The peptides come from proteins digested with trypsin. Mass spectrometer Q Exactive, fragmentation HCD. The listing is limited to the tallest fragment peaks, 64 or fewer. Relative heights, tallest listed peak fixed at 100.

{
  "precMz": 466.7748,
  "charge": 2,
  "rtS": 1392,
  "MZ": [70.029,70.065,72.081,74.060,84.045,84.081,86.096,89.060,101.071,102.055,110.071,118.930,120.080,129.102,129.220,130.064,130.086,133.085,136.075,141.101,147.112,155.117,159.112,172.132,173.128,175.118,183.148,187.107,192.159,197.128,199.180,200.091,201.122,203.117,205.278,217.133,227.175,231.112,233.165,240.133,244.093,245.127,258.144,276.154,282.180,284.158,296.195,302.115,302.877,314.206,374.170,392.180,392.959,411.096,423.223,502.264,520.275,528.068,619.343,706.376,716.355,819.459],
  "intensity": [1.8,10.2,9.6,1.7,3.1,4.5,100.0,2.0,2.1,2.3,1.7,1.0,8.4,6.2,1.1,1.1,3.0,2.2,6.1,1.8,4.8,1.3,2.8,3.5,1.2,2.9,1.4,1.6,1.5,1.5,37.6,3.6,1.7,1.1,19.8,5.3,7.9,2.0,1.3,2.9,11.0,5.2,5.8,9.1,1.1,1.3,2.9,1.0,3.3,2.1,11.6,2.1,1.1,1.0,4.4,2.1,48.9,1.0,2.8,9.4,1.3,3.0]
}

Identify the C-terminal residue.
Lysine [K].

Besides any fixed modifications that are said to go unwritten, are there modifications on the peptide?
None to report.

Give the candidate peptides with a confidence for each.
LLSVPFEK - firm

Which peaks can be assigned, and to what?
| m/z | ion |
|---|---|
| 70.065 | Imm-P |
| 72.081 | Imm-V |
| 84.045 | Imm-E-H2O |
| 84.081 | Imm-K-NH3 |
| 86.096 | Imm-L/I |
| 102.055 | Imm-E |
| 120.080 | Imm-F |
| 129.102 | y1-H2O |
| 130.086 | y1-NH3 |
| 147.112 | y1 |
| 159.112 | internal SV-CO |
| 173.128 | internal LS-CO |
| 187.107 | internal SV |
| 197.128 | internal VP |
| 199.180 | a2 |
| 201.122 | internal LS |
| 217.133 | internal PF-CO |
| 227.175 | b2 |
| 245.127 | internal PF |
| 258.144 | y2-H2O |
| 276.154 | y2 |
| 284.158 | internal SVP |
| 296.195 | b3-H2O |
| 314.206 | b3 |
| 374.170 | internal PFE |
| 423.223 | y3 |
| 502.264 | y4-H2O |
| 520.275 | y4 |
| 619.343 | y5 |
| 706.376 | y6 |
| 819.459 | y7 |

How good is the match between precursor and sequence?
Compared with the calculated m/z (466.7762), the error amounts to -3.0 ppm.

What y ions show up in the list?
y1, y2, y3, y4, y5, y6 and y7.

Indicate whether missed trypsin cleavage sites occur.
None.